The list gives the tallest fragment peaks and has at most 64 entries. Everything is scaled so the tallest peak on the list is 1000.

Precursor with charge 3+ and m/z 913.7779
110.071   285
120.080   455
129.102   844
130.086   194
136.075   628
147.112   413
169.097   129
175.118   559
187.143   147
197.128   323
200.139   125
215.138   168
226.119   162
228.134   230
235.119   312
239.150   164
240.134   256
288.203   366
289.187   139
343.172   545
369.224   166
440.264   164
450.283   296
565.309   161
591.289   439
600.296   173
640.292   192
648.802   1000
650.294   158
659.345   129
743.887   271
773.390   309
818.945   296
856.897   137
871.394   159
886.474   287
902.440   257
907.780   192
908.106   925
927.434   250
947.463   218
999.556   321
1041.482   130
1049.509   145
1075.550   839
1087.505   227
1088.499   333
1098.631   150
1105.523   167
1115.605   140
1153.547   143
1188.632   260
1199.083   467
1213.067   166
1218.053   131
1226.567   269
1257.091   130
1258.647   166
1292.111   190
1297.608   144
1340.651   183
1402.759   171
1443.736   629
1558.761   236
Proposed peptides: {"RADGSYIRFDDNAC[+57.0215]VLLNNAGELR": "99%"}
Mods: carbamidomethylation on C14; Error: -2.8 ppm; Intensity explained: 53%; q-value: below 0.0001; Source protein: Large ribosomal subunit protein uL14 (rplN, A0A0H5B628); Measured neutral mass: 2738.312 Da; Order taken from the database: A2-D3, G4-Y6, I7-D10, N12-A13, N19-E22
Peaks accounted for: imm F (120.080) | imm Y (136.075) | y1 (175.118) | internal LN-CO (200.139) | internal LN (228.134) | y2 (288.203) | b3 (343.172) | b10^2 (591.289) | b11-NH3^2 (640.292) | b11^2 (648.802) | b6 (650.294) | y6 (659.345) | y7 (773.390) | y8 (886.474) | b8-NH3 (902.440) | parent-H2O^3 (907.780) | parent-NH3^3 (908.106) | b16^2 (927.434) | y9 (999.556) | b9-NH3 (1049.509) | y10 (1098.631) | y21^2 (1199.083) | b22-NH3^2 (1218.053) | b22^2 (1226.567) | y11 (1258.647) | y23^2 (1292.111) | y13 (1443.736) | y14 (1558.761)
Probable co-eluting peptide: QKGLEFTDADPHTLLPNALDDFRK/3 at m/z 914.46, with y1 (147.112) | y3 (450.283) | y4 (565.309) | y9 (1075.550) | y10 (1188.632) | y12 (1402.759)

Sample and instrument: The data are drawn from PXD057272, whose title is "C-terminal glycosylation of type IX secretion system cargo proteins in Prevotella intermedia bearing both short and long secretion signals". Origin (species): Prevotella intermedia ATCC 25611 = DSM 20706. Sample conditions: strain: ATCC 25611; medium: brain-heart infusion and tryptic soy broth with hemin, vitamin K and cysteine; time: 24 h growth. Peptides were produced with trypsin as the protease. The spectra were recorded on Orbitrap Fusion Lumos.